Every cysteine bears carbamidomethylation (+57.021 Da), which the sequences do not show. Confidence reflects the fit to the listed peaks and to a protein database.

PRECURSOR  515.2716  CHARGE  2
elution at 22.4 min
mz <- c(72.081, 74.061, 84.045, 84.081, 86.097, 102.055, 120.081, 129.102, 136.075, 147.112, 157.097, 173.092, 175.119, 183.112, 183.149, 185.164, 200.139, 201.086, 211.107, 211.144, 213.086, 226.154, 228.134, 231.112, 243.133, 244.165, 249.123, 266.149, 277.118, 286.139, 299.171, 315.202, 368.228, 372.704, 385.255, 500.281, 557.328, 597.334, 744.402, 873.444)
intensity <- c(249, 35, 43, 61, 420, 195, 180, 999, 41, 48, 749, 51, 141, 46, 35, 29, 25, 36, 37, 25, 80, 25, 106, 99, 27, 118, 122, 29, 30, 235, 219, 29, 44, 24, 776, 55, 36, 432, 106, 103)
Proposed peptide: GVEFPDPIR [0.99]
Modified residues: none
Elemental formula: C47H72N12O14
Calculated mass: 1028.5291 Da
Error: -0.4 ppm
Intensity explained: 86%
Bond coverage: 6 of 8
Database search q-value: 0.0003
Protein match: AAA+ ATPase domain-containing protein (Cthe_0284, A3DC44)
Position in protein: 212-220
Protein's organism: Acetivibrio thermocellus
Measured neutral mass: 1028.529 Da
Fragment ions: V immonium at 72.08; E-H2O immonium at 84.05; L/I immonium at 86.10; E immonium at 102.06; F immonium at 120.08; a2 at 129.10; b2 at 157.10; y1 at 175.12; PI-CO internal at 183.15; PI internal at 211.14; PD internal at 213.09; EF-CO internal at 249.12; EF internal at 277.12; b3 at 286.14; y5 2+ at 299.17; y3-NH3 at 368.23; y6 2+ at 372.70; y3 at 385.26; y4 at 500.28; y5 at 597.33; y6 at 744.40; y7 at 873.44

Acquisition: Conditions of this sample: organism: SEM1b microbial consortium (Ruminiclostridium thermocellum, Coprothermobacter proteolyticus, Methanothermobacter thermautotrophicus and others); material: cells from culture; medium: spruce cellulose medium; time: 18 h. Digested with trypsin. How were the spectra acquired? On Q Exactive, using HCD.